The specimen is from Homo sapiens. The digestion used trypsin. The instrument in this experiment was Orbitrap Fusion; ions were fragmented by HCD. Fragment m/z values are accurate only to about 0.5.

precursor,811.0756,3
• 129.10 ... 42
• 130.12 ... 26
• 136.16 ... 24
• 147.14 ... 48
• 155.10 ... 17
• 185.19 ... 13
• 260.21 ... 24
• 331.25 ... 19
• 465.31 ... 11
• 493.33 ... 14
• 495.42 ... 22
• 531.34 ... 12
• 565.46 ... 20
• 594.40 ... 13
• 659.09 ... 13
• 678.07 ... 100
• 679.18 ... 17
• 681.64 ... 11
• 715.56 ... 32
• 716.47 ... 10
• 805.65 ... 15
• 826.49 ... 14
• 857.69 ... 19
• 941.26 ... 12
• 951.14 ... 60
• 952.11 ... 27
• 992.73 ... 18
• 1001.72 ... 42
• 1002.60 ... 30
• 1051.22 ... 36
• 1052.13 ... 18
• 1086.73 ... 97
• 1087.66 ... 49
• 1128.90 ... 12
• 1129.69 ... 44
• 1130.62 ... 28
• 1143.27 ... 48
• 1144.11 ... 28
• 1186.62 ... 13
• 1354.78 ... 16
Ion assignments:
- 147.14: y1+
- 260.21: y2+
- 331.25: y3+
- 531.34: y5+
- 1002.60: y9+
- 659.09: y16+++
- 715.56: b11++
- 951.14: b15++
- 1001.72: b16++
- 1051.22: b17++
- 1086.73: b18++
- 1143.27: b19++
- 129.10: y1-H2O+
- 992.73: b16-H2O++
- 185.19: a2+
Plausible peptides:
#1 LVEDEERRWTDENIDTVALK | high
Formula: C104H167N29O38; Theoretical neutral mass: 2430.2027 Da; Precursor mass error: +0.9 ppm; Share of listed intensity explained: 48%; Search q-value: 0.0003; Taxon: Homo sapiens